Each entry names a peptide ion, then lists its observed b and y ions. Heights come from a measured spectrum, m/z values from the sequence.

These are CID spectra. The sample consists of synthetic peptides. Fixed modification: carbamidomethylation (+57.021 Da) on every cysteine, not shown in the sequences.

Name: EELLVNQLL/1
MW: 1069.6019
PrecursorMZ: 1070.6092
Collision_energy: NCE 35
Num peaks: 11
372.177 2 b3+
485.261 3 b4+
487.287 8 y4+
584.329 11 b5+
586.356 6 y5+
698.372 9 b6+
699.440 9 y6+
812.524 7 y7+
826.430 36 b7+
939.515 100 b8+
941.567 3 y8+

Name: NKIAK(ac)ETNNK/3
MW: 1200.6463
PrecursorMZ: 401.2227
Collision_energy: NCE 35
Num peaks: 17
147.113 3 y1+
238.627 4 y4++
243.145 1 b2+
299.190 1 b5++
356.229 6 b3+
363.711 22 b6++
375.199 5 y3+
388.201 1 y6++
414.235 1 b7++
423.719 29 y7++
427.266 2 b4+
471.256 12 b8++
476.246 32 y4+
480.261 100 y8++
528.278 4 b9++
544.309 29 y9++
726.414 3 b6+

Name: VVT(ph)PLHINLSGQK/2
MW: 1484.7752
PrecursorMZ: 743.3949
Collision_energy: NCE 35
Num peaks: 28
275.171 1 y2+
332.193 5 y3+
364.181 1 b6++
380.158 23 b3+
419.225 13 y4+
420.723 2 b7++
448.751 61 y8++
505.293 4 y9++
532.309 8 y5+
553.819 100 y10++
577.802 3 b10++
590.295 3 b5+
644.326 35 y11++
646.352 31 y6+
670.342 3 b12++
693.861 16 y12++
727.354 12 b6+
759.436 29 y7+
840.438 7 b7+
896.495 63 y8+
954.481 4 b8+
1009.579 6 y9+
1067.565 8 b9+
1106.632 78 y10+
1154.597 2 b10+
1211.618 2 b11+
1287.646 2 y11+
1339.677 5 b12+

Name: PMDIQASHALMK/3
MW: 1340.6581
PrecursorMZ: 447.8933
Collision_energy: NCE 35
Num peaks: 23
147.113 7 y1+
229.101 13 b2+
278.153 7 y2+
300.170 10 y5++
344.127 27 b3+
379.205 7 y7++
391.237 7 y3+
440.703 13 b8++
457.212 7 b4+
462.274 13 y4+
476.221 30 b9++
499.776 20 y9++
532.763 23 b10++
557.290 93 y10++
585.270 13 b5+
598.284 10 b11++
599.333 17 y5+
622.810 100 y11++
656.307 7 b6+
686.365 17 y6+
757.403 20 y7+
885.461 7 y8+
1064.519 3 b10+

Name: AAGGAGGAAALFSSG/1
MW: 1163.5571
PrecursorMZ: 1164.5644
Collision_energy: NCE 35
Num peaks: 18
397.172 3 y4+
510.256 4 y5+
513.242 6 b8+
581.293 5 y6+
584.279 13 b9+
652.330 12 y7+
655.316 25 b10+
723.367 14 y8+
768.400 59 b11+
780.389 2 y9+
837.410 13 y10+
908.447 3 y11+
915.468 100 b12+
965.469 5 y12+
1002.500 38 b13+
1022.490 24 y13+
1089.532 41 b14+
1093.527 3 y14+

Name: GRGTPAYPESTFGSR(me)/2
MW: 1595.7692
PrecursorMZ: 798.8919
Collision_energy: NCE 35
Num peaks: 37
271.151 4 b3+
276.167 3 y2+
333.188 2 y3+
352.180 2 b7++
372.199 9 b4+
399.193 6 y7++
400.706 2 b8++
447.719 2 y8++
465.227 4 b9++
469.252 5 b5+
480.257 6 y4+
529.251 13 y9++
540.289 9 b6+
559.267 2 b11++
564.770 3 y10++
581.304 7 y5+
613.296 11 y11++
632.801 4 b12++
661.312 2 b13++
663.820 6 y12++
668.336 56 y6+
692.331 3 y13++
703.352 53 b7+
704.828 4 b14++
770.381 22 y14++
894.432 100 y8+
929.448 42 b9+
1016.480 5 b10+
1057.495 30 y9+
1117.527 8 b11+
1128.532 6 y10+
1225.585 43 y11+
1264.596 8 b12+
1321.617 8 b13+
1326.632 4 y12+
1383.654 30 y13+
1408.649 14 b14+

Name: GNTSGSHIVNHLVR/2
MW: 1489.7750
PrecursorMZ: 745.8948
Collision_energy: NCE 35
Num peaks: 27
274.187 3 y2+
387.271 5 y3+
484.233 6 b10++
494.296 8 y8++
524.330 13 y4+
537.812 4 y9++
552.763 2 b11++
566.323 9 y10++
609.839 17 y11++
638.373 33 y5+
641.264 14 b7+
658.839 3 b13++
660.363 17 y12++
717.384 4 y13++
737.442 100 y6+
754.348 12 b8+
850.526 36 y7+
853.416 16 b9+
967.459 10 b10+
987.585 23 y8+
1074.617 6 y9+
1104.518 6 b11+
1131.638 12 y10+
1217.602 7 b12+
1218.670 6 y11+
1316.671 11 b13+
1319.718 1 y12+

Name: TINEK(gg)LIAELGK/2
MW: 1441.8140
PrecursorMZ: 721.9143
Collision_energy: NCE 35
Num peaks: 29
204.134 1 y2+
215.139 2 b2+
315.695 2 y6++
317.218 14 y3+
329.182 3 b3+
372.237 3 y7++
407.227 1 b6++
446.261 16 y4+
458.225 5 b4+
493.306 4 y8++
499.287 3 b8++
517.298 41 y5+
557.827 20 y9++
563.809 3 b9++
614.848 100 y10++
620.351 2 b10++
630.382 25 y6+
671.390 6 y11++
700.362 17 b5+
743.466 25 y7+
813.446 10 b6+
926.531 20 b7+
985.604 19 y8+
997.568 14 b8+
1114.647 13 y9+
1126.610 12 b9+
1228.690 19 y10+
1239.694 12 b10+
1296.716 6 b11+

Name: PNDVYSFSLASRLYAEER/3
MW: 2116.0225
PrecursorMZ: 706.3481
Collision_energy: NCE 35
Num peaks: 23
212.103 2 b2+
304.162 4 y2+
327.130 11 b3+
426.198 7 b4+
504.241 1 y4+
547.783 4 y9++
589.262 3 b5+
604.325 2 y10++
647.841 7 y11++
667.305 2 y5+
669.328 2 b12++
676.294 2 b6+
721.375 8 y12++
764.891 34 y13++
780.389 2 y6+
807.402 1 b14++
823.362 2 b7+
846.423 100 y14++
895.957 26 y15++
907.441 4 b16++
953.471 55 y16++
971.963 1 b17++
1010.492 33 y17++